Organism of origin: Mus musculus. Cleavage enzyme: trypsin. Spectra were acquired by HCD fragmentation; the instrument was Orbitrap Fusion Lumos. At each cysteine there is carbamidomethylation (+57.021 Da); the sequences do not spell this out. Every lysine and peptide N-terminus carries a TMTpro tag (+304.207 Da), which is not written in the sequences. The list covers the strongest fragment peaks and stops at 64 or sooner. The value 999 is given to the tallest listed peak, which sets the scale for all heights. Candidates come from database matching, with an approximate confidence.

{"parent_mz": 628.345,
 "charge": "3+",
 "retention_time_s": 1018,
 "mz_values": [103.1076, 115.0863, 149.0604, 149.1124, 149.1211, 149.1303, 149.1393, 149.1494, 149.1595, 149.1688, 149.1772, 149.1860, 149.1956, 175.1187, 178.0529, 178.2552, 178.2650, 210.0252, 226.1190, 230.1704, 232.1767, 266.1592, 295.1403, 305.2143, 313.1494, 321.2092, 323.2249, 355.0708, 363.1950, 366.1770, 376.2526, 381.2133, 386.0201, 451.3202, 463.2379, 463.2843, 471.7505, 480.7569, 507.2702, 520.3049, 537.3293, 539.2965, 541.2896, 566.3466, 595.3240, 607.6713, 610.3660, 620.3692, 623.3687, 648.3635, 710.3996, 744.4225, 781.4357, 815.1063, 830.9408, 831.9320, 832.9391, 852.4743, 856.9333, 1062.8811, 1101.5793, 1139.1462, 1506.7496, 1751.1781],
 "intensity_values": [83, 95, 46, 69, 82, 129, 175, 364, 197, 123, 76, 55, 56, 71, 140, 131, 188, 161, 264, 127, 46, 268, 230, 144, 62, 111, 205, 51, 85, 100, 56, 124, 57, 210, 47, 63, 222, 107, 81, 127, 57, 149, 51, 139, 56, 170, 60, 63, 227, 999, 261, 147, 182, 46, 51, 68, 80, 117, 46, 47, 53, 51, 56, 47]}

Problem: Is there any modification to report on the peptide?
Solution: No, none to report.

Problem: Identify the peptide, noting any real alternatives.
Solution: ASGQPQSAAASGDK
P(correct): 99%

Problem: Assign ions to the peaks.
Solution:
295.1403	int PQS-H2O
305.2143	whole tag
313.1494	int PQS
376.2526	b1
451.3202	y1
463.2843	b2
520.3049	b3
566.3466	y2
620.3692	a4
623.3687	y3
648.3635	b4
710.3996	y4
781.4357	y5
852.4743	y6

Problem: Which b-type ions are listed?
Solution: b1, b2, b3 and b4.

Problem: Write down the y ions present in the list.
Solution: y1, y2, y3, y4, y5 and y6.

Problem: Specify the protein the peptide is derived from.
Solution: ADP-ribosylation factor GTPase-activating protein 1 (Arfgap1, Q9EPJ9), residues 149 to 162.

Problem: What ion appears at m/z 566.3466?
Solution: The ion y2 accounts for m/z 566.3466: the last 2 residues (DK), charge 1+.